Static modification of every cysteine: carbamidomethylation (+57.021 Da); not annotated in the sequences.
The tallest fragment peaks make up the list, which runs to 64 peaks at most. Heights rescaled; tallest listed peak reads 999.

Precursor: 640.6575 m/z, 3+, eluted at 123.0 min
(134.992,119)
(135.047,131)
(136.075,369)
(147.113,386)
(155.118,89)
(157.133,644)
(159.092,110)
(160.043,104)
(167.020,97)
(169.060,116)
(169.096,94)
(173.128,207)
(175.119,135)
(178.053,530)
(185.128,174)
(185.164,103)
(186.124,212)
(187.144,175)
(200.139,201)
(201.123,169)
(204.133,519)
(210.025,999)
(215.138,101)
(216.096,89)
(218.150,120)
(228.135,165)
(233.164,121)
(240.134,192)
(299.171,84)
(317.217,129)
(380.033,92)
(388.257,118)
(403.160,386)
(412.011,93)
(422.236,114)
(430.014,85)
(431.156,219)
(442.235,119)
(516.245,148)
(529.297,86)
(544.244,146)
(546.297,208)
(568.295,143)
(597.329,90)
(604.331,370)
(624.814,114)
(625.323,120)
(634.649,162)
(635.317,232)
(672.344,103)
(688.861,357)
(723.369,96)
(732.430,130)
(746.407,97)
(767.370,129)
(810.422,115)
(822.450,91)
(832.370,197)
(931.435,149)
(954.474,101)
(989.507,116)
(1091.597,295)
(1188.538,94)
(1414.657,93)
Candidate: (-17.03)-QGDFIKCVEQKTDALGK 99%
Calculated monoisotopic mass: 1918.9459 Da
Precursor mass error: +2.5 ppm
Matched intensity: 39%
Backbone bonds with an ion: 13 of 16
Protein match: ATP synthase mitochondrial F1 complex assembly factor 1 (ATPAF1, Q5TC12)
Residues: 115-131
Organism: Homo sapiens
What each peak is: 147.113: y_1+ | 169.060: b_2+ | 186.124: y_2-H2O+ | 204.133: y_2+ | 317.217: y_3+ | 388.257: y_4+ | 403.160: a_4+ | 422.236: y_8-NH3++ | 431.156: b_4+ | 516.245: a_5+ | 544.244: b_5+ | 546.297: y_14+++ | 604.331: y_6+ | 624.814: y_11++ | 634.649: precursor-H2O+++ | 672.344: b_6+ | 688.861: y_12++ | 732.430: y_7+ | 810.422: y_14-NH3++ | 832.370: b_7+ | 931.435: b_8+ | 989.507: y_9+ | 1188.538: b_10+

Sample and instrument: Species in the dataset: Homo sapiens and Mus musculus. Enzyme used for proteolysis: trypsin. The measurements were made on Q Exactive.